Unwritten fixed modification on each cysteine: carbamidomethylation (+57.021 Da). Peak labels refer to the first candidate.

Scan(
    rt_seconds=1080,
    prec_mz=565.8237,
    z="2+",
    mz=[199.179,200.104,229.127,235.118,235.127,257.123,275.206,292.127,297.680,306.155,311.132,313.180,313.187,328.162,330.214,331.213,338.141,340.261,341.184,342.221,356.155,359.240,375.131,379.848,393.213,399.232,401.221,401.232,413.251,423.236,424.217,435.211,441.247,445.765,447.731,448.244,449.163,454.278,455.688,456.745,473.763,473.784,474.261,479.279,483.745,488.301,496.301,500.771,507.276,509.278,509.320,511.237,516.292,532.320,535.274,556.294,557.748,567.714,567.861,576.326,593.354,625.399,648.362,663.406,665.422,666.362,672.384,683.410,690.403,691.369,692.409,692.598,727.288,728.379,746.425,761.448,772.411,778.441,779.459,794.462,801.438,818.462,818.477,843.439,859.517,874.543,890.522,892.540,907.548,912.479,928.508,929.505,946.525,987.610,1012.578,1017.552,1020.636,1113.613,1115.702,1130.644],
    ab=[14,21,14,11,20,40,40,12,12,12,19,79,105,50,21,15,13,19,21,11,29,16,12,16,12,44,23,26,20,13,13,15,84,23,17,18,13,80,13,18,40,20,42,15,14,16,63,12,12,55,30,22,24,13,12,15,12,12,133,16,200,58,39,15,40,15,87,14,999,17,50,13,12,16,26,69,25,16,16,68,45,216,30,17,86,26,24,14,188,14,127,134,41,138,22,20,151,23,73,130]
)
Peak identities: 359.240: y3 +ALR; 496.301: y4 +H; 593.354: y5 +P; 690.403: y6 +P; 818.462: y7 +Q; 946.525: y8 +Q; 473.763: y8²⁺; 1017.552: y9 +A; 509.278: y9²⁺; 313.187: b3 +IAQ; 441.247: b4 +Q; 772.411: b7 +PPH; 843.439: b8 +A; 479.279: y4-NH3; 576.326: y5-NH3; 801.438: y7-NH3; 401.221: y7-NH3²⁺; 929.505: y8-NH3; 500.771: y9-NH3²⁺; 423.236: b4-H2O; 424.217: b4-NH3; 413.251: a4; 1130.644: precursor; 200.104: internal AQ; 235.118: internal PH; 257.123: internal QQ; 306.155: internal PHA; 328.162: internal AQQ; 516.292: internal PPHAL; 474.261: y8²⁺ iso1
Sequences that fit:
1. IAQQPPHALR [99%]
Precursor error: -2.5 ppm; Cleavages seen: 8 of 9; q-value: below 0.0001; From protein: 3-hydroxybutyryl-CoA dehydratase (CCNA_02658, A0A0H3CCN9); Residues: 204-213; Taxon: Caulobacter vibrioides; Observed mass: 1129.633 Da

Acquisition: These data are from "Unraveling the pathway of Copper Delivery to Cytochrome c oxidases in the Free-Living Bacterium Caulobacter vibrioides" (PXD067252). Derived from Caulobacter vibrioides NA1000. Conditions of this sample: strain: NA1000; material: whole cells. The enzyme used for digestion was trypsin. The experiment used timsTOF Pro as its mass spectrometer.